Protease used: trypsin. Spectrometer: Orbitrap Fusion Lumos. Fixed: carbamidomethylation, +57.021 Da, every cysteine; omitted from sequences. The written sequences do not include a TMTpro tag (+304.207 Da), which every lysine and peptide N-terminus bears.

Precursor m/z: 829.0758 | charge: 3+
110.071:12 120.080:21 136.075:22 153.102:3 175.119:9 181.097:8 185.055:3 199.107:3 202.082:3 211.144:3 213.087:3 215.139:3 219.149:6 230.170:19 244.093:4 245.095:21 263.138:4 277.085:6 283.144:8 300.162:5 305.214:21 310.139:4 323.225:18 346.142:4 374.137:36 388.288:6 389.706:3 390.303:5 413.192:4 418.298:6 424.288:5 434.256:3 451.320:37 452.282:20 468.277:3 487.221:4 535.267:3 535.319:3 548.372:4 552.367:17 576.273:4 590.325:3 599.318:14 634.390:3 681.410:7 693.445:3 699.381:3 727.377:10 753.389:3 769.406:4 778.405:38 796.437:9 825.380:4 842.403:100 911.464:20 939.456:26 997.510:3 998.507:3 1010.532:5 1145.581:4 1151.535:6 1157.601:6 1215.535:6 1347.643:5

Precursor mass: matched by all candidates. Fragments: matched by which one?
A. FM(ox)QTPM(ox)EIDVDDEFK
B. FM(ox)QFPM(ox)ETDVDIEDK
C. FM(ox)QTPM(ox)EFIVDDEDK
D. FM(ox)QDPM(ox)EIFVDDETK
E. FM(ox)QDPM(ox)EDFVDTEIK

D, which is FM(ox)QDPM(ox)EIFVDDETK.

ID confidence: high
Peak identities:
120.080: Imm-F
213.087: internal DP
244.093: internal QD
245.095: internal PM(ox)
277.085: internal M(ox)E
305.214: tag ion
374.137: internal PM(ox)E
424.288: a1+
451.320: y1+
452.282: b1+
487.221: internal PM(ox)EI
535.319: b2-CH4SO+
552.367: y2+
599.318: b2+
681.410: y3+
699.381: a3+
727.377: b3+
778.405: b4-CH4SO+
796.437: y4+
825.380: b4-NH3+
842.403: b4+
911.464: y5+
939.456: b5+
1010.532: y6+
1151.535: b7-CH4SO+
1157.601: y7+
1215.535: b7+